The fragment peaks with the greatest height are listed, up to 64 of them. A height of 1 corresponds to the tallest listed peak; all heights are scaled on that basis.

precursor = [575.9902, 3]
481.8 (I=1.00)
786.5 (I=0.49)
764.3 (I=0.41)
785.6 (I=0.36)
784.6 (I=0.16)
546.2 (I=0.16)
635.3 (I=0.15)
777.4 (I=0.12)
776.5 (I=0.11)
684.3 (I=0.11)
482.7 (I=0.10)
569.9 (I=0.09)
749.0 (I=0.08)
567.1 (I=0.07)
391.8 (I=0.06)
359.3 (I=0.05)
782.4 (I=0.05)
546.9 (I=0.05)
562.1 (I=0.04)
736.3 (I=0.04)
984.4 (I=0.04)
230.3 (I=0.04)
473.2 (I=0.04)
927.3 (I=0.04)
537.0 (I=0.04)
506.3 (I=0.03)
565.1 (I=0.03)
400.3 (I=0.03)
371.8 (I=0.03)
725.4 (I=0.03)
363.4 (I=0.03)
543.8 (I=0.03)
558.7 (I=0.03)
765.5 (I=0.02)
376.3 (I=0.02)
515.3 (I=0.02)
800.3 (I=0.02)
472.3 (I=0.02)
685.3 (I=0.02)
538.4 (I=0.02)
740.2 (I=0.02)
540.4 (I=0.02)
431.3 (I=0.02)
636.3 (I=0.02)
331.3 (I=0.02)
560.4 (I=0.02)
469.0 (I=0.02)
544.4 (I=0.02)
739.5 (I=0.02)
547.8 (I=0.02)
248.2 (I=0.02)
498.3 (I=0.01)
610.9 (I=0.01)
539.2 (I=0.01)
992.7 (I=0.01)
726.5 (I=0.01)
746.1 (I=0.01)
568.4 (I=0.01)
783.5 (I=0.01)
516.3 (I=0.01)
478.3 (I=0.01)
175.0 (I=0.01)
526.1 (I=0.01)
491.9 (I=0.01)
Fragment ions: 371.8 y4++, 400.3 y5++, 481.8 y6++, 546.2 y7++, 684.3 y9++, 359.3 b1, 506.3 b2, 635.3 b3, 764.3 b4, 927.3 b5, 984.4 b6, 776.5 b9++, 515.3 y2-NH3, 725.4 y4-NH3, 736.3 a4, 569.9 precursor-H2O+++, 636.3 b3 isotope, 726.5 y4-NH3 isotope
Peptide call: [TMT6plex]-EFEEYGPIK[TMT6plex]R
Confidence: 99%
Alternative assignments: n/a
PTMs: a TMT 6/10/11-plex tag on the N-terminus and a TMT 6/10/11-plex tag on K9; Molecular formula: C74[13C]8H126N16[15N]2O22; Matched intensity: 52%; Bonds covered: 7 of 9; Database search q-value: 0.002; Protein: U1 small nuclear ribonucleoprotein 70 kDa (PAPYR_979, A0ABQ8UT90); Neutral mass: 1724.949 Da; Residues the ladder does not order: P7-K9

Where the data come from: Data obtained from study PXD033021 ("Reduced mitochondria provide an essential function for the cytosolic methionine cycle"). The origin of the sample is Paratrimastix pyriformis. Digestion protease: trypsin. Precursors were fragmented using CID; instrument: Orbitrap Fusion. Expect fragment mass errors of up to 0.5 m/z.